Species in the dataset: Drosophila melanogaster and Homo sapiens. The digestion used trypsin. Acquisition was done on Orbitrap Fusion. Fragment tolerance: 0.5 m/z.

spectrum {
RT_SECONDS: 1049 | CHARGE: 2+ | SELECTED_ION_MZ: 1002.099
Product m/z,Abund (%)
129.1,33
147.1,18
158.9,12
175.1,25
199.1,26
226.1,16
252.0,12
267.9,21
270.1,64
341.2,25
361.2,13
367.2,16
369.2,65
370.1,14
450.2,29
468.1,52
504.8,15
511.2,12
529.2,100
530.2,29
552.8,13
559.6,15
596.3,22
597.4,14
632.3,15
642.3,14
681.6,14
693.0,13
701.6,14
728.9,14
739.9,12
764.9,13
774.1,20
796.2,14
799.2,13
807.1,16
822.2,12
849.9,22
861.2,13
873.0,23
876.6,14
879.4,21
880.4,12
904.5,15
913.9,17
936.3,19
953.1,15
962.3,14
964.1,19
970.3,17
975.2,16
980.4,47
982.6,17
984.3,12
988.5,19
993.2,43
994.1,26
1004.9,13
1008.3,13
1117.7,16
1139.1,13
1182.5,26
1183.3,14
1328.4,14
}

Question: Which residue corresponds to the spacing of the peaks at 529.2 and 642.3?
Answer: A residue mass of 113.1, that of leucine or isoleucine (L/I), matches the observed gap of 113.1.

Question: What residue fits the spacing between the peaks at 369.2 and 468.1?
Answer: For a gap of 98.9, the match is valine (V), with residue mass 99.1.

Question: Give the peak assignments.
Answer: 147.1: y1+ +K, 361.2: y3+ +TL, 529.2: y5+ +PA, 642.3: y6+ +I, 988.5: y10+, 199.1: b2+ +TP, 270.1: b3+ +A, 369.2: b4+ +V, 468.1: b5+ +V, 596.3: b6+ +K, 129.1: y1-H2O+, 252.0: b3-H2O+, 450.2: b5-H2O+, 341.2: a4+, 993.2: parent-H2O++, 370.1: b4+ isotope, 530.2: y5+ isotope

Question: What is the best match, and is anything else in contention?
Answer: TPAVVKPKPPSATSIPATLK (very high)

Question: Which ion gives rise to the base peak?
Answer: At m/z 529.2: y5+, corresponding to the last 5 residues (PATLK), charge 1+.

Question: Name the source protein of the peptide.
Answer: Pre-mRNA-processing factor 19 (Prp19, Q7KLW9, Drosophila melanogaster), residues 57 to 76.